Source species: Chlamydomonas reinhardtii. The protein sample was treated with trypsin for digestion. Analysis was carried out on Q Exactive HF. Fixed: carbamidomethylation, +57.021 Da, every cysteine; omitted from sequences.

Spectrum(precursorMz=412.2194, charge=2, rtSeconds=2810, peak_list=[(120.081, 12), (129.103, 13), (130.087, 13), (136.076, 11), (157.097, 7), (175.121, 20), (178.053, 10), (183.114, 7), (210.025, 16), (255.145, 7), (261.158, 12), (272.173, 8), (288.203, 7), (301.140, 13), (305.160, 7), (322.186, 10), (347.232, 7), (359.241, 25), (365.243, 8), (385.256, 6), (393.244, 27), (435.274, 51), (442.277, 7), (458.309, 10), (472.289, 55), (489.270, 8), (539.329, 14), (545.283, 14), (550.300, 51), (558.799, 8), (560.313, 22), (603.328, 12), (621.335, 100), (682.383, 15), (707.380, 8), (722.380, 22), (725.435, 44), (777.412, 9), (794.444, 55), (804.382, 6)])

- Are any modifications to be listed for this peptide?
  No, there is none to report.

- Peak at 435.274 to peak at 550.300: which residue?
  The residue matching the gap of 115.026 is aspartate (D), residue mass 115.027.

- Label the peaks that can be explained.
  - 175.12: y(1) +R
- 322.19: y(2) +F
- 435.27: y(3) +L
- 550.30: y(4) +D
- 621.34: y(5) +A
- 722.38: y(6) +T
- 305.16: y(2)-NH3
- 603.33: y(5)-H2O
- 120.08: immonium F

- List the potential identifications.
  TTADLFR
Confidence in the match: 99%

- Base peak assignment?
  The annotation at m/z 621.335 is y(5), which stands for the last 5 residues (ADLFR), charge 1+.

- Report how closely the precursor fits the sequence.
  Calculated m/z: 412.2191; error: +0.8 ppm.

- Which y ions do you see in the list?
  y1, y2, y3, y4, y5 and y6.